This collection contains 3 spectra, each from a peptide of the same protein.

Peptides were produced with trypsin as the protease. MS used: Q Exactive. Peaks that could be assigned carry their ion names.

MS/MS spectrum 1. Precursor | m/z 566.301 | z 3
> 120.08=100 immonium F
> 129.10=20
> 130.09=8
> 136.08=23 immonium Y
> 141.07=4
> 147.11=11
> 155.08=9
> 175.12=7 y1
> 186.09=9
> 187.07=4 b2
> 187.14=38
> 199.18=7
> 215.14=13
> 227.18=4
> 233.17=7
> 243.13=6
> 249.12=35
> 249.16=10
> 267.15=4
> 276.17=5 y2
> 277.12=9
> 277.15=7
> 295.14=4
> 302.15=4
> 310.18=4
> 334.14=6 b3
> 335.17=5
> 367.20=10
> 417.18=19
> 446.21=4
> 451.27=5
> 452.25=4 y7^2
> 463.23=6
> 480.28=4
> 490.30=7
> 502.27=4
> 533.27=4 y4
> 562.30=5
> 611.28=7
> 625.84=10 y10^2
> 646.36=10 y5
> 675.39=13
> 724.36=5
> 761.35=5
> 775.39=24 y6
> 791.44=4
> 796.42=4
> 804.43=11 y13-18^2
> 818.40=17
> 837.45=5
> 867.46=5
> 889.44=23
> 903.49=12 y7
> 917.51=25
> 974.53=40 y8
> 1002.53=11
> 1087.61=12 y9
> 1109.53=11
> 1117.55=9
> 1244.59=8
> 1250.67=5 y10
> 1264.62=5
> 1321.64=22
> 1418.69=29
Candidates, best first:
* ADFIYLAKELQETR, 99%
Looks chimeric with: TILELVQMGK, 2+, precursor 566.33. Ions: y1 147.11, b2 215.14, y3 335.17, y4 463.23, y5 562.30, y6 675.39, y8 917.51

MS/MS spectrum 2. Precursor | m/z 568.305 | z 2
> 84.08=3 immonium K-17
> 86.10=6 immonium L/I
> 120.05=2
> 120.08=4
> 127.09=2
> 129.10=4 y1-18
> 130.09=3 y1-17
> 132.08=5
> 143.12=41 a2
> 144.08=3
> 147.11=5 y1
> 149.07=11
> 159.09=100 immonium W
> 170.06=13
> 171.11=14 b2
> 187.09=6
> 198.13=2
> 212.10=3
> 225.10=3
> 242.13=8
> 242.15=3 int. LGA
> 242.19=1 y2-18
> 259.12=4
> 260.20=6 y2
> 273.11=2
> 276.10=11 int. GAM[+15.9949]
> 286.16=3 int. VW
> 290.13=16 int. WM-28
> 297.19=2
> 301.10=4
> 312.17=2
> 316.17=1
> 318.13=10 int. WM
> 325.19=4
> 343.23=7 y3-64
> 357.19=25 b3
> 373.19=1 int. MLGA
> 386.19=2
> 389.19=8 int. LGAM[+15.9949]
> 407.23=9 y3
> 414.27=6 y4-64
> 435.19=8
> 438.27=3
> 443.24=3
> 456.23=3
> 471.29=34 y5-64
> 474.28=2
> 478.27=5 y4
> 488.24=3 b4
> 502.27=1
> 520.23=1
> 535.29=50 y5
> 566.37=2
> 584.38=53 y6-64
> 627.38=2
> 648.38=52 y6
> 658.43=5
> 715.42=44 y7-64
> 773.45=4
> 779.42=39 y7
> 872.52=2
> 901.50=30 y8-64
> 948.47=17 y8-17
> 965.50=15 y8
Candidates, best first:
* AVWMLGAM[+15.9949]LK, 99%

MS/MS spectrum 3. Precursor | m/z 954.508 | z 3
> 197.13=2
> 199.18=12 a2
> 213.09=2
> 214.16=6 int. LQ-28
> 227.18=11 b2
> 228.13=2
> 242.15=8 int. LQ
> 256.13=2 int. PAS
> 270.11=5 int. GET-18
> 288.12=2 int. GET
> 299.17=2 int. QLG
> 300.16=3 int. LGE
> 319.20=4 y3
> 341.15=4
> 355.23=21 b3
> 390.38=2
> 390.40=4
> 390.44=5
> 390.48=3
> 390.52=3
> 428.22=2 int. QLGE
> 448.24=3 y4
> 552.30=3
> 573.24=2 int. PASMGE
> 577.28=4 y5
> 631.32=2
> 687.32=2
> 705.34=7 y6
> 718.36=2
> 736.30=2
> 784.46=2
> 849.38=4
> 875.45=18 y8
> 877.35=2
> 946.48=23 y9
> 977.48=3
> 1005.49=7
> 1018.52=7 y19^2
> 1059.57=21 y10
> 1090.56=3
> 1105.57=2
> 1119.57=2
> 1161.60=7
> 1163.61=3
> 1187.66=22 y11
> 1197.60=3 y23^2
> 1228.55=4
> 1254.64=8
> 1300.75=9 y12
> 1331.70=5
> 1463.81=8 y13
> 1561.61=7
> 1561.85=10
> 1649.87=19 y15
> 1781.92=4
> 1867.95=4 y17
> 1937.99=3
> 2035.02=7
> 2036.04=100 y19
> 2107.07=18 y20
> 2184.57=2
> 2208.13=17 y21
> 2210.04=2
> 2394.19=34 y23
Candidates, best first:
* ILQLGETAPASMGEYLKLAGIQEETAK, 99%

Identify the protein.
Antigen TyF1 (FUT82_14230, A0A0B7GSH7, Treponema phagedenis).

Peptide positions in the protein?
ILQLGETAPASMGEYLKLAGIQEETAK (59-85), ADFIYLAKELQETR (98-111), AVWMLGAMLK (136-145).

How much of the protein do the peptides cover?
Coverage = 51/145 residues = 35%.